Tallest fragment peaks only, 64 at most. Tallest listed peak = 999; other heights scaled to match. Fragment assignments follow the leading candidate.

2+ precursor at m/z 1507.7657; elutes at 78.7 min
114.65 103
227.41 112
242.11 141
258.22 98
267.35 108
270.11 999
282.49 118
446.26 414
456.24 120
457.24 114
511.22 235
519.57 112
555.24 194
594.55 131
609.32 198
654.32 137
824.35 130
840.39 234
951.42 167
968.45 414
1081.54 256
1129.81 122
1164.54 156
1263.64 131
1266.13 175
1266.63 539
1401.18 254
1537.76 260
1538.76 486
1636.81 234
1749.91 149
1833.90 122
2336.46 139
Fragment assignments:
242.11 → internal-PGS
270.11 → internal-PGD
446.26 → y(4)
456.24 → internal-DVQL
457.24 → internal-VTQQ
555.24 → internal-PGSPTD
609.32 → y(5)
840.39 → y(7)
951.42 → y(8)-17
968.45 → y(8)
1081.54 → y(9)
1266.13 → y(23)^2
1537.76 → y(13)
1749.91 → y(15)
Rank 1: TLPGDPGSPTDVQLVTQQVIQC[+57.0215]AYDIAK, probability 0.90
Modifications: carbamidomethylation on C22
Elemental formula: C131H212N34O45S
Calculated monoisotopic mass: 3013.5067 Da
Mass error: +3.4 ppm
Intensity explained: 53%
Cleavages seen: 8 of 27
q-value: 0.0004
Source protein: ARF GTPase-activating protein GIT2 (GIT2, Q14161)
Species: Homo sapiens

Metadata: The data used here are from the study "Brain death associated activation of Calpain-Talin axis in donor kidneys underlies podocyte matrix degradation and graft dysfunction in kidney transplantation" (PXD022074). Source organism: Homo sapiens. Recorded for this sample: run type: fraction series; material: kidney cortex biopsy, pooled; fraction: gel slice 09. Enzyme: trypsin. The measurements were made on Q Exactive HF.